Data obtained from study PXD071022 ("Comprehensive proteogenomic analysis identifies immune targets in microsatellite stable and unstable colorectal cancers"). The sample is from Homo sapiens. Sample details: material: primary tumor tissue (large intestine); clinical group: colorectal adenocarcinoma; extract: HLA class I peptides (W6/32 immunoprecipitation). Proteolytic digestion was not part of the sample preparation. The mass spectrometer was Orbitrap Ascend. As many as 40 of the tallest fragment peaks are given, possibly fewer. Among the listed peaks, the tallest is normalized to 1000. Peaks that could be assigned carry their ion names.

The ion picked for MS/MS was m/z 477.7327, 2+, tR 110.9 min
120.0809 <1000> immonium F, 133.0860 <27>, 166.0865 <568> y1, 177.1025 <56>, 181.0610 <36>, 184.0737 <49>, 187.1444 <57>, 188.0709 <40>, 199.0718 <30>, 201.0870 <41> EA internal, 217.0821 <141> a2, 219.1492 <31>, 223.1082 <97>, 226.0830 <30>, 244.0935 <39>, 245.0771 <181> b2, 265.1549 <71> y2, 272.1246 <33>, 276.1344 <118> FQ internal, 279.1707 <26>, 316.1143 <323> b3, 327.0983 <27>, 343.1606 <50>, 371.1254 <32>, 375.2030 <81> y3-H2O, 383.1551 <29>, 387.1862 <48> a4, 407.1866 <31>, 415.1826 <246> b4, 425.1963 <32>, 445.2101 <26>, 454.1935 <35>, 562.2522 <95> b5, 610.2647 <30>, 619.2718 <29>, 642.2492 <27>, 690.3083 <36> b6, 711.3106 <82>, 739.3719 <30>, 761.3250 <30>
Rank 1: DEAVFQVF
Reliability: high
Modifications: none; Calculated monoisotopic mass: 953.4494 Da; Explained intensity: 74%; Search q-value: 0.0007; From protein: Neuron navigator 1 (NAV1, Q8NEY1); Taxon: Homo sapiens; Order not fixed by the main ion series: D1-E2